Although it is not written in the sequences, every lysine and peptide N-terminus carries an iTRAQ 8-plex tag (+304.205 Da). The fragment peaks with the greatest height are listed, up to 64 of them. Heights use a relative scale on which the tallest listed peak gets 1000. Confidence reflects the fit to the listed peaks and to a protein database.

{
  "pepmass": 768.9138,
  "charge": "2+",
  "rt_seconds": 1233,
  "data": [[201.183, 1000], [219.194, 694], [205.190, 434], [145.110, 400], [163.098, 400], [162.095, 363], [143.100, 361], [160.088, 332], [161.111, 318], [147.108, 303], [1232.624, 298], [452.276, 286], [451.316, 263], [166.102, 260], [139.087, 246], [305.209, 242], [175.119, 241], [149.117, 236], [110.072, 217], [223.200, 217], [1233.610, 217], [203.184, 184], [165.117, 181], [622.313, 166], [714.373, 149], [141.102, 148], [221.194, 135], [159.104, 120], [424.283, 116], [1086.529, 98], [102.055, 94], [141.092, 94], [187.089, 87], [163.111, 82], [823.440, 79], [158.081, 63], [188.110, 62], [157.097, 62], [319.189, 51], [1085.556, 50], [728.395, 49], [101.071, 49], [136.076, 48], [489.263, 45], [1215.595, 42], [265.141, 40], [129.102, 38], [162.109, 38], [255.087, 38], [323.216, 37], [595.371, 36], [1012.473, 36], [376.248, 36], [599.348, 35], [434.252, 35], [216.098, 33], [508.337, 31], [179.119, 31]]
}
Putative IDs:
1. FFDNNSGK (prob. 90%)
Modified residues: only the fixed ones
Calculated mass: 1535.8194 Da
Bond coverage: 6 of 7
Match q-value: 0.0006
Precursor neutral mass: 1535.813 Da
Peak assignments: b1 452.276; y1 451.316; whole tag 305.209; b3 714.373; a1 424.283; y7 1085.556; y3 595.371; b6-NH3 1012.473; b2 599.348; y2 508.337

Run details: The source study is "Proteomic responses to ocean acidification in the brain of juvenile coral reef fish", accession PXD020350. The analysed material came from Acanthochromis polyacanthus. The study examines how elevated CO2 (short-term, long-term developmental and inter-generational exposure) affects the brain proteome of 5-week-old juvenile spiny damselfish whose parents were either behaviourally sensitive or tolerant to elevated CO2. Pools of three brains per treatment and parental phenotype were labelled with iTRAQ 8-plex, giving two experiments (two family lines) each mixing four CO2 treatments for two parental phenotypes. Conditions of this sample: material: whole brain; time: juvenile, 5 weeks old; extract: protein, tryptic peptides, SCX fractionated; mixed channels: control and elevated CO2 (short-term, long-term, inter-generational) for sensitive and tolerant parental phenotypes. The peptides result from digestion with trypsin. The mass spectrometer used for acquisition was Q Exactive HF.